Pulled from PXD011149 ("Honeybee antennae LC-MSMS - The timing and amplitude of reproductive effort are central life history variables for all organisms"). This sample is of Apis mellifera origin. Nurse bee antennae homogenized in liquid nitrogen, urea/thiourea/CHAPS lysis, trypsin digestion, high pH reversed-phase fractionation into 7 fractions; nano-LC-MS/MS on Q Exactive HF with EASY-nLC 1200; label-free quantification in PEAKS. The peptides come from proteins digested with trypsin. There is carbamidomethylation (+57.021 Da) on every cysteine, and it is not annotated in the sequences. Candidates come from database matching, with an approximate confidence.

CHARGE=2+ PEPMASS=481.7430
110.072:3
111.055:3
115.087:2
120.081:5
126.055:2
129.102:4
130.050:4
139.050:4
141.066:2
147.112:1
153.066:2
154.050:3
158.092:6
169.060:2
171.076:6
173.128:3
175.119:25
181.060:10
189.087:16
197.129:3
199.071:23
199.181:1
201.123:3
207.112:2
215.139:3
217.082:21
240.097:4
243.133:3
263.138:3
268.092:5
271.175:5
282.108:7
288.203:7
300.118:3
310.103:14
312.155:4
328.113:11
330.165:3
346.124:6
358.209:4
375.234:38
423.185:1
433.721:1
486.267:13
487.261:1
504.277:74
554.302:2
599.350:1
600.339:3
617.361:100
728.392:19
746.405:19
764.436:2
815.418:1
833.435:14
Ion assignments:
y1+ 175.119
y2+ 288.203
y3+ 375.234
y4+ 504.277
y5+ 617.361
y6+ 746.405
y7+ 833.435
b1+ 130.050
b2+ 217.082
b3+ 346.124
y1-NH3+ 158.092
y2-NH3+ 271.175
y3-NH3+ 358.209
y4-H2O+ 486.267
y5-H2O+ 599.350
y5-NH3+ 600.339
y6-H2O+ 728.392
y7-H2O+ 815.418
b2-H2O+ 199.071
b3-H2O+ 328.113
a2+ 189.087
internal-SL-CO 173.128
internal-SL 201.123
internal-EL-CO 215.139
internal-EL 243.133
internal-SEL-H2O 312.155
internal-SEL 330.165
Potential peptides:
1. (+42.01)-SSELESLR: 99%
Mods: acetylation on the N-terminus
Precursor mass error: -0.2 ppm
Share of listed intensity explained: 81%
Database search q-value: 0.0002
Source protein: Guanine nucleotide-binding protein G(I)/G(S)/G(T) subunit beta-1 (410497, A0A7M7GQI4)
Position in protein: 2-9
Measured neutral mass: 961.471 Da
Order not fixed by the main ion series: none